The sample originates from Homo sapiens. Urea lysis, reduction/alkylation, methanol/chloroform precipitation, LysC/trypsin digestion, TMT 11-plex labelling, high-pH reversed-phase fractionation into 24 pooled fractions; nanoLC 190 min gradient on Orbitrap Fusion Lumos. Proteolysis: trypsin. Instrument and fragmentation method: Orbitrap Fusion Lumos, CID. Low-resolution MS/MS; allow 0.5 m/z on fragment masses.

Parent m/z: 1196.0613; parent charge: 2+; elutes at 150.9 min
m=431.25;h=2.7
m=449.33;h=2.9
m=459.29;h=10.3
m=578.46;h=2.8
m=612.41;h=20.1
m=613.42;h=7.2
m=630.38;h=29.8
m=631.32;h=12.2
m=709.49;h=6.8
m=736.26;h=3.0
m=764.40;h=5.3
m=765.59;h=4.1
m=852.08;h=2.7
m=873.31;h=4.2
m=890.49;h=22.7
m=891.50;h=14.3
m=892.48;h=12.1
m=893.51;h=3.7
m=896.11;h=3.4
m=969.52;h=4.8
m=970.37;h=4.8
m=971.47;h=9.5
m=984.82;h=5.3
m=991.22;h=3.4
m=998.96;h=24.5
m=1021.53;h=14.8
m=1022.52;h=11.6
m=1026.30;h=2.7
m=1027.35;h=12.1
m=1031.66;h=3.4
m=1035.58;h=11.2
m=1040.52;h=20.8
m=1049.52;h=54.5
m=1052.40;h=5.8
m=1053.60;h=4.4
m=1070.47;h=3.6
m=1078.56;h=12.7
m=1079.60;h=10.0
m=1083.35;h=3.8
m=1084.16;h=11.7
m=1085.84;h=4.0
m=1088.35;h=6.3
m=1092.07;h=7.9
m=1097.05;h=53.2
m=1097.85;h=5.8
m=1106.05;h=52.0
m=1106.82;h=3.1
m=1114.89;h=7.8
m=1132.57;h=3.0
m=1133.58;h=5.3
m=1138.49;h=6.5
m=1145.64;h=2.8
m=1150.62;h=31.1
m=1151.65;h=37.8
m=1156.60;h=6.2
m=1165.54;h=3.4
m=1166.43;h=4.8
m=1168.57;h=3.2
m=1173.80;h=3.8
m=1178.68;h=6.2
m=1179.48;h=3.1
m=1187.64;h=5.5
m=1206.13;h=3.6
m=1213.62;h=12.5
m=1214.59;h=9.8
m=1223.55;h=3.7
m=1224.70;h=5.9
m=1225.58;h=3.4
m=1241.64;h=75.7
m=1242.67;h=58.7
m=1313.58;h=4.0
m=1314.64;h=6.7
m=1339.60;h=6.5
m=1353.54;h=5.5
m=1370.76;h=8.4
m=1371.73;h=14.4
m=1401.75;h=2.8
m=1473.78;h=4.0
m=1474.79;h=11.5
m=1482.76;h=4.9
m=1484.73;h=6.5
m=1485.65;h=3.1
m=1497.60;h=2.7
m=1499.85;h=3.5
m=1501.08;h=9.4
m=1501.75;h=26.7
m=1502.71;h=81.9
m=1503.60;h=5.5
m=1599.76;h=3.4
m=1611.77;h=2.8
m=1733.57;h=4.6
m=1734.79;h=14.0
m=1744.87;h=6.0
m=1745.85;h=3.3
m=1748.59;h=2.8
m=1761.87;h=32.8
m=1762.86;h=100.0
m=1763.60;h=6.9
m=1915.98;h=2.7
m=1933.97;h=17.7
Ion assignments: y5 (630.38) | y7 (890.49) | y8 (1053.60) | y9 (1150.62) | y10 (1313.58) | y11 (1370.76) | y12 (1499.85) | b2 (459.29) | b5 (764.40) | b6 (892.48) | b7 (1021.53) | b8 (1078.56) | b9 (1241.64) | b11 (1501.75) | b13 (1761.87) | y5-H2O (612.41) | y8-H2O (1035.58) | y9-H2O (1132.57) | y16-NH3 (1915.98) | b9-H2O (1223.55) | b11-NH3 (1484.73) | b13-NH3 (1744.87) | a2 (431.25) | a9 (1213.62) | a11 (1473.78) | y5-H2O iso1 (613.42) | y5 iso1 (631.32) | y7 iso1 (891.50) | b6 iso1 (893.51) | b7 iso1 (1022.52) | b8 iso1 (1079.60) | b9 iso1 (1242.67) | b11-NH3 iso1 (1485.65) | b13-NH3 iso1 (1745.85)
Shortlist:
#1 [+229.1629]-NDTGFQEGYPYPYPHTLY	confident
Calculated monoisotopic mass: 2390.1058 Da | Mass error: +0.9 ppm | Intensity explained: 39% | Source protein: Large ribosomal subunit protein mL37 (MRPL37, Q9BZE1) | Species: Homo sapiens | Precursor neutral mass: 2390.108 Da | Termini: one end was not made by the enzyme